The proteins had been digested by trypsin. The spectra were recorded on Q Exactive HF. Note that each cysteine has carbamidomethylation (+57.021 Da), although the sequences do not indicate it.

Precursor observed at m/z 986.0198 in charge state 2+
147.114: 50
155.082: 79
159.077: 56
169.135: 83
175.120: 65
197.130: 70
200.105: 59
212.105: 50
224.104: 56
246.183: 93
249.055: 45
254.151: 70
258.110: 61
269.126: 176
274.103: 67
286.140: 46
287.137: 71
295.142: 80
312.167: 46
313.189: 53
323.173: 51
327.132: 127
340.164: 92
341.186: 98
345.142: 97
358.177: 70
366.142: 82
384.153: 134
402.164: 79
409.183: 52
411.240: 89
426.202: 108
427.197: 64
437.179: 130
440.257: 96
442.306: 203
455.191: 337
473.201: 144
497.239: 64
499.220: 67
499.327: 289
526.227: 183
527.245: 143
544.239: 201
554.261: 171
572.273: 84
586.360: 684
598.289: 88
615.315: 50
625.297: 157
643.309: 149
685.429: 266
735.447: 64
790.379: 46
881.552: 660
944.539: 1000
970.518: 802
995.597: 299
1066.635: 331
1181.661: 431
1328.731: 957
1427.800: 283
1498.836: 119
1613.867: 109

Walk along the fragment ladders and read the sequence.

Given a precursor m/z of 986.0198 and a charge of 2+, the neutral mass equals 1970.025 Da.

y ions read from the C-terminal end; the starting point is water plus a proton (19.018):
y1 147.114: +128.096 = K
y2 246.183: +99.069 = V
y4 442.306: +196.123 = possibly P + V
y5 499.327: +57.021 = G
y6 586.360: +87.033 = S
y7 685.429: +99.069 = V
y9 881.552: +196.123 = possibly P + V
y10 995.597: +114.045 = N
y11 1066.635: +71.038 = A
y12 1181.661: +115.026 = D
y13 1328.731: +147.070 = F
y14 1427.800: +99.069 = V
y15 1498.836: +71.036 = A
y16 1613.867: +115.031 = D
Final y -> MH+: 357.17 = an unread stretch

From a start of one proton (1.007), the b ions read from the N-terminal end:
b ion 200.105: +199.098 = possibly A + Q
b ion 287.137: +87.032 = S
b ion 358.177: +71.040 = A
b ion 473.201: +115.024 = D
b ion 544.239: +71.038 = A
b ion 643.309: +99.070 = V
b ion 790.379: +147.070 = F

Putting the steps together: <199.098>SADAVFDAN<196.123>VSG<196.123>VK. This is not a full sequence.

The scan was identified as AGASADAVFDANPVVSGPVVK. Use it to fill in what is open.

AGA weighs 199.096, for the gap of 199.098.
PV weighs 196.121, for the gap of 196.123.
PV weighs 196.121, for the gap of 196.123.
Whole peptide: calculated 1970.011 Da, measured 1970.025.

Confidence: 99%
Matched peaks: 147.114 [y1], 246.183 [y2], 442.306 [y4], 499.327 [y5], 586.360 [y6], 685.429 [y7], 881.552 [y9], 995.597 [y10], 1066.635 [y11], 1181.661 [y12], 1328.731 [y13], 1427.800 [y14], 1498.836 [y15], 1613.867 [y16], 200.105 [b3], 287.137 [b4], 358.177 [b5], 473.201 [b6], 544.239 [b7], 643.309 [b8], 790.379 [b9], 269.126 [b4-H2O], 340.164 [b5-H2O], 455.191 [b6-H2O], 526.227 [b7-H2O], 625.297 [b8-H2O], 615.315 [a8], 155.082 [int GP], 159.077 [int AS], 169.135 [int PV-CO], 197.130 [int PV], 212.105 [int NP], 254.151 [int GPV], 258.110 [int ADA], 274.103 [int SAD], 286.140 [int DAV], 341.186 [int VSGP], 345.142 [int ASAD], 440.257 [int PVVSG]